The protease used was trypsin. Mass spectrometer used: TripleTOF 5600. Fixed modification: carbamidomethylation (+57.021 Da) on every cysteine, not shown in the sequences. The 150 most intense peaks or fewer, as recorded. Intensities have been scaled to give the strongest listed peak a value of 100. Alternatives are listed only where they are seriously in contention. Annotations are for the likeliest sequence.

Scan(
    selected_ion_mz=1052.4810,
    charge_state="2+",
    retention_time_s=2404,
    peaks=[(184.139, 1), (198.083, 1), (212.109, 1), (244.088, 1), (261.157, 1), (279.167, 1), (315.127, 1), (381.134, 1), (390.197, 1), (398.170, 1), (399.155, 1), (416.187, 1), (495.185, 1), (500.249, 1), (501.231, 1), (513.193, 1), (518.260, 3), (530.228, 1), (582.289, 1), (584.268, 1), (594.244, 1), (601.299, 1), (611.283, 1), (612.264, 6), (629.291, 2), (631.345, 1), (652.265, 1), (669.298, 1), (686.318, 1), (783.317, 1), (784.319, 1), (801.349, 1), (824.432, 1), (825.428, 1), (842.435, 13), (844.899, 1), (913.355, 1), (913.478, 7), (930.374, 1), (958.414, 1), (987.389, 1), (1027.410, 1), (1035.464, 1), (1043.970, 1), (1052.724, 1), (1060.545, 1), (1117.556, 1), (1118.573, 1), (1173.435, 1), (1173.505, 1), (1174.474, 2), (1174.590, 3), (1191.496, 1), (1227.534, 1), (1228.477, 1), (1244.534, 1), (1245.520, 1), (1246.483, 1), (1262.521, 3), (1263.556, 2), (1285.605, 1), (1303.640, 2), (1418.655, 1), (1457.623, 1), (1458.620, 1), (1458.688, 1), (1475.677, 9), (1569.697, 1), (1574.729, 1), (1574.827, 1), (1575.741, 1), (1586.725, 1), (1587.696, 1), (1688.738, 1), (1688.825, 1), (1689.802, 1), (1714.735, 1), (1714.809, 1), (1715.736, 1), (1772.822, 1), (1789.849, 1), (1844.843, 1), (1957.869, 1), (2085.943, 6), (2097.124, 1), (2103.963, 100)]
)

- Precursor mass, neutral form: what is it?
  The expression (m/z − 1.00728) × 2 evaluates to 2102.947 Da.

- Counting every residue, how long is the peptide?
  A total of 20 residues.

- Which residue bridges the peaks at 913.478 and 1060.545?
  It works out to 147.067, which fits phenylalanine (F) (residue mass 147.068).

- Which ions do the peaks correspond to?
  y2 +NK (261.157) | y3 +E (390.197) | y4 +Q (518.260) | y5 +I (631.345) | y7 +PN (842.435) | y8 +A (913.478) | y9 +F (1060.545) | y10 +G (1117.556) | y11 +G (1174.590) | y12 +E (1303.640) | y13 +D (1418.655) | y14 +G (1475.677) | y15 +V (1574.729) | y16 +N (1688.825) | y16^2 (844.899) | y17 +T (1789.849) | b3 +QDA (315.127) | b4 +T (416.187) | b5 +N (530.228) | b6 +V (629.291) | b7 +G (686.318) | b8 +D (801.349) | b9 +E (930.374) | b10 +G (987.389) | b12 +GF (1191.496) | b13 +A (1262.521) | b16 +PNI (1586.725) | b19 +QEN (1957.869) | y4-H2O (500.249) | y4-NH3 (501.231) | y7-H2O (824.432) | y7-NH3 (825.428) | y12-H2O (1285.605) | y17-NH3 (1772.822) | b4-H2O (398.170) | b4-NH3 (399.155) | b5-NH3 (513.193) | b6-H2O (611.283) | b6-NH3 (612.264) | b7-NH3 (669.298) | b8-H2O (783.317) | b9-NH3 (913.355) | b11-NH3 (1027.410) | b12-H2O (1173.505) | b12-NH3 (1174.474) | b13-H2O (1244.534) | b13-NH3 (1245.520) | b16-NH3 (1569.697) | a6 (601.299) | prec-NH3^2 (1043.970) | prec (2103.963) | internal PNIQE (582.289) | b8-H2O isotope (784.319) | y15 isotope (1575.741)

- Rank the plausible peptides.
  QDATNVGDEGGFAPNIQENK - 0.99